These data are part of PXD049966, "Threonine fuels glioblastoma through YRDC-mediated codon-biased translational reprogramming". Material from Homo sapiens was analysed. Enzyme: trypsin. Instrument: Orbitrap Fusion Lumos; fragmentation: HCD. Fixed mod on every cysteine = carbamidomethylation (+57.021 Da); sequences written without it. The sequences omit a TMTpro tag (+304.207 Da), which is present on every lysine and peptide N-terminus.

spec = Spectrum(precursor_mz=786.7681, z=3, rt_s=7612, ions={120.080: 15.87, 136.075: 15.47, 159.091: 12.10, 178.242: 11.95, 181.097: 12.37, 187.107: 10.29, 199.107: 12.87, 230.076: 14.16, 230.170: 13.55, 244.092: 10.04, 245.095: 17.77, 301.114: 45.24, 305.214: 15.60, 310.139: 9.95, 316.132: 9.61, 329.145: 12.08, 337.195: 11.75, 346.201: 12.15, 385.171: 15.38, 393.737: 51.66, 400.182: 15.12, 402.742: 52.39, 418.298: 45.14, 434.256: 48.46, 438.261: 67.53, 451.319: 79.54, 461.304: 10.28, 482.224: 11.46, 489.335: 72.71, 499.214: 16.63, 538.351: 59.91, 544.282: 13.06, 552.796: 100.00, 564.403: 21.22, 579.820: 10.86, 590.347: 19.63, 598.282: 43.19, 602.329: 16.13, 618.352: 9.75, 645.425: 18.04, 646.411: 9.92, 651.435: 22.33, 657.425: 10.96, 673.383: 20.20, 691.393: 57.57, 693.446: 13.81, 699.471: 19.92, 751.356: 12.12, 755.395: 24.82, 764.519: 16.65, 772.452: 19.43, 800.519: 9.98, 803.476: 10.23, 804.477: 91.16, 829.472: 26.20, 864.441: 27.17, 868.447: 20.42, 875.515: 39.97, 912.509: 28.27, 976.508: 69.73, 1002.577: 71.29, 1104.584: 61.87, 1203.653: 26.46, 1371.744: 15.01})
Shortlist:
- EW[+15.9949]DLLNENIM[+15.9949]LLSK [70%]
- something else [30%]
Precursor neutral mass: 2357.282 Da
Fragment ions: imm W = 159.091, tag ion = 305.214, b1 = 434.256, y1 = 451.319, y2 = 538.351, y3 = 651.435, y9^2 = 691.393, b3 = 751.356, y4 = 764.519, y11^2 = 804.477, b4 = 864.441